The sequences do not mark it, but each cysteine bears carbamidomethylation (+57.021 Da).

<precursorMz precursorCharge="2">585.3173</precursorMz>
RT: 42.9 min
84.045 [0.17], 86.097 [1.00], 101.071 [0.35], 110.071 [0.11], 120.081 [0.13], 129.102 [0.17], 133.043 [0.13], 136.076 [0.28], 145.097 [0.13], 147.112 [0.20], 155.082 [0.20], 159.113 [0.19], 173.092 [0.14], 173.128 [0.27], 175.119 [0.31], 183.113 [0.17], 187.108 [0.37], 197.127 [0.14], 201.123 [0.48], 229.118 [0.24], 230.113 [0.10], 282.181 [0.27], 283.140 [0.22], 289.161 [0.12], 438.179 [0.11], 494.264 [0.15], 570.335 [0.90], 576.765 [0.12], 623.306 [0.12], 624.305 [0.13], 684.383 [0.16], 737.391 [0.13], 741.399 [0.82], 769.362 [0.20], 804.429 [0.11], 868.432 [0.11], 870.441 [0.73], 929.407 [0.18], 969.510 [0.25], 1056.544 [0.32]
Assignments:
175.119: y1+ +R
289.161: y2+ +N
570.335: y5+ +PAL
684.383: y6+ +N
741.399: y7+ +G
870.441: y8+ +E
969.510: y9+ +V
1056.544: y10+ +S
201.123: b2+ +IS
183.113: b2-H2O+
282.181: b3-H2O+
173.128: a2+
159.113: internal-SV-CO
187.108: internal-SV
229.118: internal-VE
283.140: internal-NPA
84.045: E-H2O immonium
86.097: L/I immonium
Sequence: ISVEGNPALNR [99%]
PTMs: none | Molecular formula: C49H84N16O17 | Calculated monoisotopic mass: 1168.6200 Da | Error: +0.0 ppm | Intensity explained: 67% | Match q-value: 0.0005 | Peptide ends: one end was not made by the enzyme

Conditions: The study's record names Bos taurus and Mus musculus. Sample conditions: material: retina serial section; section number: 3. Enzyme used for proteolysis: trypsin. Instrument and fragmentation method: Q Exactive HF, HCD.